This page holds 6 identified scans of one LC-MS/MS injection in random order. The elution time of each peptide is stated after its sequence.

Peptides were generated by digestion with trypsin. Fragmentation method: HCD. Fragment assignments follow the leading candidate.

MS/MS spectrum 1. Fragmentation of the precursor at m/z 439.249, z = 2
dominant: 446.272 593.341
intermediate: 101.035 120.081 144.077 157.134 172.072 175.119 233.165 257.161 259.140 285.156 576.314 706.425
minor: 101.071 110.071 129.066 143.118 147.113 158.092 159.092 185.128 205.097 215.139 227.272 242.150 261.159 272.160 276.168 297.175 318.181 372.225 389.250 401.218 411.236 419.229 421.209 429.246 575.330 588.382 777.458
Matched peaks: 175.12 -> y1 +R, 276.17 -> y2 +T, 389.25 -> y3 +L, 446.27 -> y4 +G, 593.34 -> y5 +F, 297.18 -> y5²⁺, 706.43 -> y6 +I, 777.46 -> y7 +A, 101.04 -> b1 +(carb)-G, 172.07 -> b2 +A, 285.16 -> b3 +I, 158.09 -> y1-NH3, 259.14 -> y2-NH3, 372.23 -> y3-NH3, 429.25 -> y4-NH3, 575.33 -> y5-H2O, 576.31 -> y5-NH3, 144.08 -> a2, 257.16 -> a3, 157.13 -> int. AI-CO, 185.13 -> int. AI, 205.10 -> int. FG, 215.14 -> int. LT, 233.17 -> int. IF-CO, 261.16 -> int. IF, 272.16 -> int. GLT, 318.18 -> int. IFG, 419.23 -> int. FGLT, 120.08 -> F immonium
Shortlist: {"(carb)-GAIFGLTR": "fairly confident, 90%"}
Eluted at 52.6 min

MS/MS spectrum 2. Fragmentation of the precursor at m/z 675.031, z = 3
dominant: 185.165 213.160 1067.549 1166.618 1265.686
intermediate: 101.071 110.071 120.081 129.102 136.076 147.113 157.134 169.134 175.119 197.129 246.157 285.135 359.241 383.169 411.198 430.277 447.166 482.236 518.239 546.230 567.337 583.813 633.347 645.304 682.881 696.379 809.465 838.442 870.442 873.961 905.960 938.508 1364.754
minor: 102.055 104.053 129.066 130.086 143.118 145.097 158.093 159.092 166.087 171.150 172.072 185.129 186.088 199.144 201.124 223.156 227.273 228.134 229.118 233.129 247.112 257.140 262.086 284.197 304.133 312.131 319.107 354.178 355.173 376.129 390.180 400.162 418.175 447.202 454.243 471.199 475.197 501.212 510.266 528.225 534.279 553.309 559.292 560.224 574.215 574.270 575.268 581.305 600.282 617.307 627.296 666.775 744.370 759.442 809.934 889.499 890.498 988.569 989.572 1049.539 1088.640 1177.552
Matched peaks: 175.12 -> y1 +R, 246.16 -> y2 +A, 359.24 -> y3 +L, 430.28 -> y4 +A, 567.34 -> y5 +H, 696.38 -> y6 +E, 809.47 -> y7 +L, 938.51 -> y8 +E, 1067.55 -> y9 +E, 534.28 -> y9²⁺, 1166.62 -> y10 +V, 583.81 -> y10²⁺, 1265.69 -> y11 +V, 633.35 -> y11²⁺, 1364.75 -> y12 +V, 682.88 -> y12²⁺, 870.44 -> y17²⁺, 905.96 -> y18²⁺ +A, 213.16 -> b2 +VI, 284.20 -> b3 +A, 158.09 -> y1-NH3, 1049.54 -> y9-H2O, 838.44 -> y17-CH4SO²⁺, 873.96 -> y18-CH4SO²⁺, 185.17 -> a2, 101.07 -> int. AG-CO, 129.07 -> int. AG, 157.13 -> int. IA-CO, 171.15 -> int. VV-CO, 172.07 -> int. GGG, 185.13 -> int. IA, 186.09 -> int. AGG, 199.14 -> int. VV, 201.12 -> int. VE-CO, 229.12 -> int. VE, 247.11 -> int. M(ox)V, 262.09 -> int. GGM(ox), 304.13 -> int. GM(ox)V, 319.11 -> int. GGGM(ox), 102.06 -> E immonium, 104.05 -> M immonium, 110.07 -> H immonium
Shortlist: {"VIAGGGGM(ox)VVVEELEHALAR": "fairly confident, 90%"}
Eluted at 67.1 min

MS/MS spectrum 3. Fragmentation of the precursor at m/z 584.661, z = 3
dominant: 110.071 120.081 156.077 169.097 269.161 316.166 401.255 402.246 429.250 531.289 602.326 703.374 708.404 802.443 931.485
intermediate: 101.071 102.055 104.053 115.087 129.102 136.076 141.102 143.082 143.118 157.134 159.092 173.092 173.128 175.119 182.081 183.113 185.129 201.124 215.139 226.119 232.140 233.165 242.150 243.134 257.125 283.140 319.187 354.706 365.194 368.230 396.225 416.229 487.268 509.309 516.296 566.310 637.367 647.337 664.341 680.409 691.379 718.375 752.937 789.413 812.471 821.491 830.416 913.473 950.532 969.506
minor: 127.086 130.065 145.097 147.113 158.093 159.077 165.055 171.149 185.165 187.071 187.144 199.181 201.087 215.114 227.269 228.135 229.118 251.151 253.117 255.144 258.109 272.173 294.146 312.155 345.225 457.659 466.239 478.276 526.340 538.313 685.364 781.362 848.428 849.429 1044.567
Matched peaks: 175.12 -> y1 +R, 232.14 -> y2 +G, 345.23 -> y3 +I, 402.25 -> y4 +G, 531.29 -> y5 +E, 602.33 -> y6 +A, 703.37 -> y7 +T, 802.44 -> y8 +V, 931.49 -> y9 +E, 1044.57 -> y10 +I, 226.12 -> b2 +PQ, 283.14 -> b3 +G, 396.23 -> b4 +I, 509.31 -> b5 +I, 637.37 -> b6 +Q, 708.40 -> b7 +A, 821.49 -> b8 +I, 950.53 -> b9 +E, 158.09 -> y1-NH3, 215.11 -> y2-NH3, 685.36 -> y7-H2O, 913.47 -> y9-H2O, 691.38 -> b7-NH3, 255.14 -> a3, 368.23 -> a4, 680.41 -> a7, 228.14 -> int. GIG, 258.11 -> int. AEG, 101.07 -> Q immonium, 102.06 -> E immonium
Shortlist: {"PQGIIQAIEVTAEGIGR": "confident, 99%"}
Eluted at 73.2 min

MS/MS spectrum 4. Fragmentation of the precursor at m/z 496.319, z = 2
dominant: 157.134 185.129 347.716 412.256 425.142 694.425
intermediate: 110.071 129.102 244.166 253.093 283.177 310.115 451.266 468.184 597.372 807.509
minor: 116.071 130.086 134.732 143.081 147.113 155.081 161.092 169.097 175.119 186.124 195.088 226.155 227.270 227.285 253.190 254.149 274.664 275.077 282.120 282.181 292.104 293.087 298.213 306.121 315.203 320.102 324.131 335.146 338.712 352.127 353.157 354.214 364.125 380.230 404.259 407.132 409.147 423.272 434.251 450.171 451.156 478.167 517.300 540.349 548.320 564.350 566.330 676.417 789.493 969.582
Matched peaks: 147.11 -> y1 +K, 244.17 -> y2 +P, 315.20 -> y3 +A, 412.26 -> y4 +P, 540.35 -> y5 +K, 597.37 -> y6 +G, 694.43 -> y7 +P, 347.72 -> y7²⁺, 807.51 -> y8 +I, 404.26 -> y8²⁺, 185.13 -> b2 +AL, 298.21 -> b3 +I, 129.10 -> y1-H2O, 130.09 -> y1-NH3, 226.16 -> y2-H2O, 282.18 -> b6-NH3²⁺, 157.13 -> a2, 155.08 -> int. PG, 169.10 -> int. PA, 186.12 -> int. GK, 283.18 -> int. PGK, 354.21 -> int. GKPA, 380.23 -> int. PGKP, 451.27 -> int. PGKPA, 548.32 -> int. PGKPAP
Shortlist: {"ALIPGKPAPK": "confident, 99%"}
Eluted at 12.6 min

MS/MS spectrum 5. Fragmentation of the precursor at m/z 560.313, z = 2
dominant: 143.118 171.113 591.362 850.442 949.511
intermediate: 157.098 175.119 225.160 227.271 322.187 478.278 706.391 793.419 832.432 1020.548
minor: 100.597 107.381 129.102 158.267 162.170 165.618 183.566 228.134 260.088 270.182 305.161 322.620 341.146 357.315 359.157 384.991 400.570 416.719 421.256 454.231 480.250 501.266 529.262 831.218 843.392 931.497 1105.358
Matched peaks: 175.12 -> y1 +R, 322.19 -> y2 +F, 421.26 -> y3 +V, 478.28 -> y4 +G, 591.36 -> y5 +L, 706.39 -> y6 +D, 793.42 -> y7 +S, 850.44 -> y8 +G, 949.51 -> y9 +V, 1020.55 -> y10 +A, 171.11 -> b2 +VA, 270.18 -> b3 +V, 529.26 -> b6 +GSD, 305.16 -> y2-NH3, 832.43 -> y8-H2O, 416.72 -> y8-H2O²⁺, 931.50 -> y9-H2O, 143.12 -> a2, 501.27 -> a6, 129.10 -> int. VG-CO, 157.10 -> int. VG, 228.13 -> int. AVG, 260.09 -> int. GSD, 359.16 -> int. VGSD
Shortlist: {"VAVGSDLGVFR": "confident, 99%"}
Eluted at 39.9 min

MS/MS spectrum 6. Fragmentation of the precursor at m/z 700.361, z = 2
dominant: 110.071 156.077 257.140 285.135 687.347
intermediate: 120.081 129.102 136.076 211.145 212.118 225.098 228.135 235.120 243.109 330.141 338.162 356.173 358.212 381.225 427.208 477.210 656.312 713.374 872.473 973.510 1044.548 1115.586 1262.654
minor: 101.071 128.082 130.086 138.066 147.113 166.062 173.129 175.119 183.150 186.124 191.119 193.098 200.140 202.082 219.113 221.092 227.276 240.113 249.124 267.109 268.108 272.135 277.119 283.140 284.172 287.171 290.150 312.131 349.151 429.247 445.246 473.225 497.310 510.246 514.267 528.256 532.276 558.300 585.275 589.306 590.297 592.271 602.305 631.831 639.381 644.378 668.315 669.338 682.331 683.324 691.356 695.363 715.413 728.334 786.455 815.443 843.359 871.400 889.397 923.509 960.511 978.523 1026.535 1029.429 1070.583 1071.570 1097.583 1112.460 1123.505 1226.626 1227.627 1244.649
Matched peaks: 156.08 -> y1 +H, 243.11 -> y2 +S, 330.14 -> y3 +S, 477.21 -> y4 +F, 590.30 -> y5 +L, 687.35 -> y6 +P, 815.44 -> y7 +K, 973.51 -> y9 +TG, 1044.55 -> y10 +A, 1115.59 -> y11 +A, 558.30 -> y11²⁺, 1262.65 -> y12 +F, 631.83 -> y12²⁺, 285.14 -> b2 +HF, 356.17 -> b3 +A, 427.21 -> b4 +A, 528.26 -> b5 +T, 585.28 -> b6 +G, 713.37 -> b7 +K, 923.51 -> b9 +PL, 1070.58 -> b10 +F, 1244.65 -> b12 +SS, 138.07 -> y1-H2O, 225.10 -> y2-H2O, 312.13 -> y3-H2O, 669.34 -> y6-H2O, 1026.54 -> y10-H2O, 514.27 -> y10-NH3²⁺, 1097.58 -> y11-H2O, 338.16 -> b3-H2O, 510.25 -> b5-H2O, 695.36 -> b7-H2O, 1226.63 -> b12-H2O, 1227.63 -> b12-NH3, 257.14 -> a2, 691.36 -> parent-H2O²⁺, 183.15 -> int. PL-CO, 186.12 -> int. GK, 191.12 -> int. FA-CO, 211.15 -> int. PL, 219.11 -> int. FA, 287.17 -> int. TGK, 290.15 -> int. FAA, 358.21 -> int. PLF, 445.25 -> int. PLFS, 532.28 -> int. PLFSS, 110.07 -> H immonium, 120.08 -> F immonium
Shortlist: {"HFAATGKPLFSSH": "confident, 99%"}
Eluted at 17.3 min